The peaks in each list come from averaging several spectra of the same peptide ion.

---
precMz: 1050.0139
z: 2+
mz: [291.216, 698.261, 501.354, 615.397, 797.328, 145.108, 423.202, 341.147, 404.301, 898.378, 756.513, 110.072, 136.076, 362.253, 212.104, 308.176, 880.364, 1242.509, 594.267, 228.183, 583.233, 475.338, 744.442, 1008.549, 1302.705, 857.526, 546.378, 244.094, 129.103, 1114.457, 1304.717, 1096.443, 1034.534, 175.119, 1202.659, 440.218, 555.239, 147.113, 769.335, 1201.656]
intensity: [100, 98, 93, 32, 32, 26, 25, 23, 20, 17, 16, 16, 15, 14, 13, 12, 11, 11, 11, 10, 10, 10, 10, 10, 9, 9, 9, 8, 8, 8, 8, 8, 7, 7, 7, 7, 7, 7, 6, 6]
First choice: (itraq4)-YDC(cam)DVTSEQLENPLK(itraq4) - 0.99
Modifications: an iTRAQ 4-plex tag on the N-terminus, carbamidomethylation on C3 and an iTRAQ 4-plex tag on K15; Chemical formula: C84[13C]6H143N21[15N]2O32S; Bond coverage: 13 of 14
Fragment assignments: 291.216: y1; 698.261: b4; 501.354: y3; 615.397: y4; 797.328: b5; 145.108: whole tag; 423.202: b2; 341.147: internal ENP; 404.301: y2; 898.378: b6; 136.076: immonium Y; 212.104: internal NP; 308.176: b1; 880.364: b6-H2O; 1242.509: b9; 583.233: b3; 744.442: y5; 1302.705: y10; 857.526: y6; 244.094: internal EN; 1114.457: b8; 1096.443: b8-H2O; 1202.659: y9+i; 555.239: a3; 769.335: a5; 1201.656: y9

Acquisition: Organism(s): Plasmodium falciparum. The fragments were produced by HCD.